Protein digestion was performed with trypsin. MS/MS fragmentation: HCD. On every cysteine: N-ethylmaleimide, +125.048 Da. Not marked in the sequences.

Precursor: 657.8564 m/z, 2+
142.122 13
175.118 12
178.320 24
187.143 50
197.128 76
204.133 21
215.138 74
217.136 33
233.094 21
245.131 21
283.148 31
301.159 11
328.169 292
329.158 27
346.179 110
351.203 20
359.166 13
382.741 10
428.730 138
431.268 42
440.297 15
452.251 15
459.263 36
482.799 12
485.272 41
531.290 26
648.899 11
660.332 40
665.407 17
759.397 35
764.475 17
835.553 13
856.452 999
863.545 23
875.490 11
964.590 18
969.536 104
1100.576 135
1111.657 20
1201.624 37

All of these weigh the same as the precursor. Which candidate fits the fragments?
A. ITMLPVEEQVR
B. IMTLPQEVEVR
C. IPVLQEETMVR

A, which is ITMLPVEEQVR. Matching b and y ions: 13 for A, 10 for B and 2 for C.

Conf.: 99%
Ions assigned:
175.118  y1
531.290  y4
660.332  y5
759.397  y6
856.452  y7
428.730  y7(2+)
969.536  y8
485.272  y8(2+)
1100.576  y9
1201.624  y10
215.138  b2
346.179  b3
459.263  b4
197.128  b2-H2O
328.169  b3-H2O
187.143  a2
431.268  a4
217.136  int(ML-CO)
233.094  int(TM)
245.131  int(ML)